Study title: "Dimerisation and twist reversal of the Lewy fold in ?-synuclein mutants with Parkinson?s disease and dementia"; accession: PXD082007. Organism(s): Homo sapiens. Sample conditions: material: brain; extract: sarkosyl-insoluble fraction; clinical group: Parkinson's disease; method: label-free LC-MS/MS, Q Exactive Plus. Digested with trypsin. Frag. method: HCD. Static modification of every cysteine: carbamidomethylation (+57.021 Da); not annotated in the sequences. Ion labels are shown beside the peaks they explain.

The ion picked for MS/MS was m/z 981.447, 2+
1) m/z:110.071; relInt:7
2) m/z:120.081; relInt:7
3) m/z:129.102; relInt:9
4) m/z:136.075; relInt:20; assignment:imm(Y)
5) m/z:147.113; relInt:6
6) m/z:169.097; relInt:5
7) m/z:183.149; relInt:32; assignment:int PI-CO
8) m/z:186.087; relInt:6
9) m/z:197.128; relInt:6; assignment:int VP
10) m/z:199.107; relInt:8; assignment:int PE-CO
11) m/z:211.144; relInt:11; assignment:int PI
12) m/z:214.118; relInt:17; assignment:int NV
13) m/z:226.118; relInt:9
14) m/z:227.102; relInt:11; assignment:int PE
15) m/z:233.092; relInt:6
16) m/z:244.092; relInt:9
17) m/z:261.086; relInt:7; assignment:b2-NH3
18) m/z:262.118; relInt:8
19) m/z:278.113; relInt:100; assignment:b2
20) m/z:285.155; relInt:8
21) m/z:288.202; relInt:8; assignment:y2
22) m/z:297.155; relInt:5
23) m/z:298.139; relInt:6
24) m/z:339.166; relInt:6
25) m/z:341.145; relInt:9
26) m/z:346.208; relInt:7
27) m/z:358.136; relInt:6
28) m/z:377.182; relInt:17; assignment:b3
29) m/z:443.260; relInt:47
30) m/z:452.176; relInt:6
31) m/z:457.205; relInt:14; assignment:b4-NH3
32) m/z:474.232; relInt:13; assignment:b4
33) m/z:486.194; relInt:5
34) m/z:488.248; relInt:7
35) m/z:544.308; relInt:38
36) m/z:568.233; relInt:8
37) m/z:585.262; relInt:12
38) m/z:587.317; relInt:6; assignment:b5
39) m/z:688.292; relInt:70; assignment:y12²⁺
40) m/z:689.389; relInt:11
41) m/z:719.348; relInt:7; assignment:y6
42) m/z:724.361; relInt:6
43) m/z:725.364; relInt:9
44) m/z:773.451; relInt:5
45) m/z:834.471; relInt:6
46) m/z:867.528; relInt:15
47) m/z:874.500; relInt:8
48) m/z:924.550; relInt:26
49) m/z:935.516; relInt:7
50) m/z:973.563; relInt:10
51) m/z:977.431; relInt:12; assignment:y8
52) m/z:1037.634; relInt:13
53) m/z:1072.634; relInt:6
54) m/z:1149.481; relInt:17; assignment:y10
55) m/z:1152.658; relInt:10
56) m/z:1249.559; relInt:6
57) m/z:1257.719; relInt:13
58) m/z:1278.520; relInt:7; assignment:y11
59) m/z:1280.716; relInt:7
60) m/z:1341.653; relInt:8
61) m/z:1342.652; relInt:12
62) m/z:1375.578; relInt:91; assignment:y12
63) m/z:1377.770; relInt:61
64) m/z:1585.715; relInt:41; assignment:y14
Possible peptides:
1. YNVPIPEGDEEGNMELR, 99%
Explained intensity: 52%
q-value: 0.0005
Termini: one end was not made by the enzyme